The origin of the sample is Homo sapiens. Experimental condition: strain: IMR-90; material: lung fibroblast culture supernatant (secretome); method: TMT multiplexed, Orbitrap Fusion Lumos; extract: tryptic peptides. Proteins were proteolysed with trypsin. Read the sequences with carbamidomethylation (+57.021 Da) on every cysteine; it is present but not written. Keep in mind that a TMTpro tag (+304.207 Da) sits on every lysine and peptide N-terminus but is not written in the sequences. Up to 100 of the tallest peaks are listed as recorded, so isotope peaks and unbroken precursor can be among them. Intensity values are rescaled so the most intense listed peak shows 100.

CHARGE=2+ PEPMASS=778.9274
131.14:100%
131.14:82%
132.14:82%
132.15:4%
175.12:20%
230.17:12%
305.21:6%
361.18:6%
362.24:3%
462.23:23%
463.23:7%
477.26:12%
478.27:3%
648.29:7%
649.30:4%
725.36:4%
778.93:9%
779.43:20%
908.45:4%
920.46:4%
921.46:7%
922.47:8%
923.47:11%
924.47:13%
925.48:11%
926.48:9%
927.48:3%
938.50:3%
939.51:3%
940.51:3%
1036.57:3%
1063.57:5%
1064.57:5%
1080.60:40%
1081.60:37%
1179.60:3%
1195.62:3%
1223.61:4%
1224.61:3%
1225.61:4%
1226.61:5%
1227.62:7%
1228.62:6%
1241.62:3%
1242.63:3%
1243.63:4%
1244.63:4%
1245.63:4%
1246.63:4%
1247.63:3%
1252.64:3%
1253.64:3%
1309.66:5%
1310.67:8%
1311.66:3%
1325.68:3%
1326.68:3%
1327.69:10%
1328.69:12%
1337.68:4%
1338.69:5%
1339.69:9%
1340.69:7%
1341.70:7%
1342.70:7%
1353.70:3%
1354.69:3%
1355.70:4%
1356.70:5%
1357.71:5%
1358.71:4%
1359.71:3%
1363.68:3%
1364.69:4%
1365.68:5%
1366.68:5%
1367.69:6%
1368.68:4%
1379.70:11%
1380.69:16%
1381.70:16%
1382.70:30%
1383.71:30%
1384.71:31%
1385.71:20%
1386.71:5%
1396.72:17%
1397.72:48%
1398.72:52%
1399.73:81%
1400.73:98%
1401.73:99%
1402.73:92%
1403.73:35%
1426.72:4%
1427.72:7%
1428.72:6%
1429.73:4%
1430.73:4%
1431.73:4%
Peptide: GDKGETGER
Probability correct: 90%
Runners-up: none
Mass error: -3.1 ppm
Intensity explained: 31%
Protein: Collagen alpha-1(III) chain (COL3A1, P02461)
Measured neutral mass: 1555.840 Da
Order not fixed by the main ion series: G4-E5, G7-E8
Matched peaks:
reporter	131.14
reporter	131.14
reporter	132.14
reporter	132.15
y1	175.12
intact tag	305.21
y3	361.18
b1	362.24
y4	462.23
y4 isotope	463.23
b2	477.26
b2 isotope	478.27
y6	648.29
y6 isotope	649.30
precursor++	778.93
y7-NH3	1063.57
y7-NH3 isotope	1064.57
y7	1080.60
y7 isotope	1081.60
y8	1195.62